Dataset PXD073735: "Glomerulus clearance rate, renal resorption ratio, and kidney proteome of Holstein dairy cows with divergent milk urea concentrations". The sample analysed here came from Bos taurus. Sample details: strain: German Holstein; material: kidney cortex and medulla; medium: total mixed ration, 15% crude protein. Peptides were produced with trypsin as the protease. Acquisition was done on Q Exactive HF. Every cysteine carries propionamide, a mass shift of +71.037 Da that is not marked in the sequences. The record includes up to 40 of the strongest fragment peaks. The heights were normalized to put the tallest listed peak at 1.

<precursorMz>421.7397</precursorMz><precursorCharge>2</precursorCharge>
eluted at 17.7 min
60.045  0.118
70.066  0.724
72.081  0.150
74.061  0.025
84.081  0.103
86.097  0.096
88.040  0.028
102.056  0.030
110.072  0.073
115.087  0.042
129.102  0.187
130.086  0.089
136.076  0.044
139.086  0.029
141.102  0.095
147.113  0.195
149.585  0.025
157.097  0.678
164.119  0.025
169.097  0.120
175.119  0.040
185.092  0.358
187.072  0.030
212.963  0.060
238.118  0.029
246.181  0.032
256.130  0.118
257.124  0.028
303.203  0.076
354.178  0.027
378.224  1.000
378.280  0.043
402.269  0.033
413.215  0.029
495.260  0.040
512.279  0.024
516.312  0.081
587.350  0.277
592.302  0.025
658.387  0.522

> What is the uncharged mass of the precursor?
841.465 Da, from (m/z − 1.00728) × 2.

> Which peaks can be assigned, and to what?
147.113 = y1 | 246.181 = y2 | 303.203 = y3 | 402.269 = y4 | 516.312 = y5 | 587.350 = y6 | 658.387 = y7 | 378.224 = y8 2+ | 185.092 = b2 | 256.130 = b3 | 129.102 = y1-H2O | 130.086 = y1-NH3 | 238.118 = b3-H2O | 60.045 = a1 | 157.097 = a2 | 141.102 = internal-PA-CO | 169.097 = internal-PA | 257.124 = internal-AAN | 354.178 = internal-PAAN | 70.066 = imm(P) | 72.081 = imm(V) | 84.081 = imm(K-NH3)

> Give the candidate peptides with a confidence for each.
SPAANVGVK
Chance of being right: 99%

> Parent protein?
Transthyretin (TTR, O46375), residues 43 to 51.

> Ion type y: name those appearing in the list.
y1, y2, y3, y4, y5, y6, y7 and y8.

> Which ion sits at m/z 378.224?
It is y8 2+ at m/z 378.224: the last 8 residues (PAANVGVK), charge 2+.

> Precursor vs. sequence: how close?
The expected m/z is 421.7402, making the error -1.1 ppm.